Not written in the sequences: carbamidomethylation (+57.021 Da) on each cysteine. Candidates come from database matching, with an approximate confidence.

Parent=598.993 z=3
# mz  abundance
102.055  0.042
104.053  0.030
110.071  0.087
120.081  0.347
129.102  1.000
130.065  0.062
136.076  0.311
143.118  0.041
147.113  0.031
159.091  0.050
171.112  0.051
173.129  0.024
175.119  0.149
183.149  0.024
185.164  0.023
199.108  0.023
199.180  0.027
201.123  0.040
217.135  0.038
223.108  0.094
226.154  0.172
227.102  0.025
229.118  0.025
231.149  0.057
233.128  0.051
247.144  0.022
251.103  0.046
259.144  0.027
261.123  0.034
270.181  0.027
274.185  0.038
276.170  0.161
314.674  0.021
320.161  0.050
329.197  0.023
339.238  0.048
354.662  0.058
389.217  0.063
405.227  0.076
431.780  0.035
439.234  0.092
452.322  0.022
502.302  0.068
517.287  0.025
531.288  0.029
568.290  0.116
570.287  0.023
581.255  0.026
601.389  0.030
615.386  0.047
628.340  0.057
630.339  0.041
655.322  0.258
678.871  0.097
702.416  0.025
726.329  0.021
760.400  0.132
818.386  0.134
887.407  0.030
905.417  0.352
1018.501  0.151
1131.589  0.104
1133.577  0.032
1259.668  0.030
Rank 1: FKYPKLISYSYMVR [very high]
Formula: C87H131N19O20S
Calculated mass: 1793.9538 Da
Species: Homo sapiens
Residues whose order the peaks leave open: F1-K2
Interpreted peaks: 104.05 Imm-M | 120.08 Imm-F | 136.08 Imm-Y | 173.13 internal IS-CO | 175.12 y1 | 201.12 internal IS | 223.11 internal SY-CO | 226.15 internal PK | 233.13 internal YP-CO | 251.10 internal SY | 259.14 b2-NH3 | 261.12 internal YP | 274.19 y2 | 276.17 b2 | 339.24 internal PKL | 389.22 internal KYP | 405.23 y3 | 439.23 b3 | 452.32 internal PKLI | 502.30 internal YPKL | 568.29 y4 | 630.34 y10^2+ | 655.32 y5 | 678.87 y11^2+ | 702.42 internal PKLISY | 760.40 y12^2+ | 818.39 y6 | 887.41 y7-H2O | 905.42 y7 | 1018.50 y8 | 1131.59 y9 | 1259.67 y10

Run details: The sample was obtained from Homo sapiens. Peptides were produced with trypsin as the protease. Fragmentation was carried out by HCD.